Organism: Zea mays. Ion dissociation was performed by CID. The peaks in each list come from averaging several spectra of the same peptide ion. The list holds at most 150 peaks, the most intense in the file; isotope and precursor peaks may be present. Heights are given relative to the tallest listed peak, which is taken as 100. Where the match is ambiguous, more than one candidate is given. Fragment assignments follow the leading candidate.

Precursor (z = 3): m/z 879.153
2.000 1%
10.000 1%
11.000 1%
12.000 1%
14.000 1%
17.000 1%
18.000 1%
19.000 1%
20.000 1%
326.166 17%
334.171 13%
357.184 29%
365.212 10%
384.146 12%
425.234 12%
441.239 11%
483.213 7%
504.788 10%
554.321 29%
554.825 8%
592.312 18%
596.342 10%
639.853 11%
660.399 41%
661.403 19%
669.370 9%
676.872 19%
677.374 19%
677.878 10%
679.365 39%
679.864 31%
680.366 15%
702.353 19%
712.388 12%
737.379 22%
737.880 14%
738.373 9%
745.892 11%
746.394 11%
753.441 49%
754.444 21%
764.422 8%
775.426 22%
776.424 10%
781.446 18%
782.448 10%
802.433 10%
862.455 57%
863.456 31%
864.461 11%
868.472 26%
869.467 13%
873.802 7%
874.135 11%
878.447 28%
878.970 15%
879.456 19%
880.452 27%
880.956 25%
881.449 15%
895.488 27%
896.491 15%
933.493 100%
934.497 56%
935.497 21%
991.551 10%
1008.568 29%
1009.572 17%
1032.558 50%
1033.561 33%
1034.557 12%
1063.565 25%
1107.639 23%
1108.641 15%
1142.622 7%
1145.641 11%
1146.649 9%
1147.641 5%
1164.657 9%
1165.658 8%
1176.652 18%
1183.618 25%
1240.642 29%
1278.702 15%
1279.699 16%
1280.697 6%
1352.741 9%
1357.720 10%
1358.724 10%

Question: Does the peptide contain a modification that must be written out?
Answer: No reportable modification.

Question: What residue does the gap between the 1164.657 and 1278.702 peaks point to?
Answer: The distance between the peaks is 114.045, which fits the residue mass of asparagine (N), 114.043.

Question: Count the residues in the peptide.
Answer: Its length is 26 residues.

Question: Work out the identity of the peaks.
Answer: 365.212 [y3] | 660.399 [y6] | 775.426 [y7] | 862.455 [y8] | 933.493 [y9] | 1032.558 [y10] | 1145.641 [y11] | 1357.720 [y13] | 679.365 [y13^2] | 441.239 [b5] | 554.321 [b6] | 781.446 [b8] | 895.488 [b9] | 1008.568 [b10] | 1107.639 [b11] | 1164.657 [b12] | 1278.702 [b13] | 764.422 [b8-NH3] | 991.551 [b10-NH3] | 1358.724 [b14-NH3] | 753.441 [a8] | 326.166 [internal-PDL] | 384.146 [internal-GNPD] | 425.234 [internal-PDLV] | 661.403 [y6 M+1] | 679.864 [y13^2 M+1] | 680.366 [y13^2 M+2] | 754.444 [a8 M+1] | 776.424 [y7 M+1] | 782.448 [b8 M+1] | 863.456 [y8 M+1] | 864.461 [y8 M+2] | 896.491 [b9 M+1] | 934.497 [y9 M+1] | 935.497 [y9 M+2] | 1009.572 [b10 M+1] | 1033.561 [y10 M+1] | 1034.557 [y10 M+2] | 1108.641 [b11 M+1] | 1146.649 [y11 M+1] | 1147.641 [y11 M+2] | 1165.658 [b12 M+1] | 1279.699 [b13 M+1] | 1280.697 [b13 M+2]

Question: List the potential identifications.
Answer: LAGQALNLNLVGNPDLVASDPVVAFK - 99%

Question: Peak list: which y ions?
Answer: y3, y6, y7, y8, y9, y10, y11 and y13.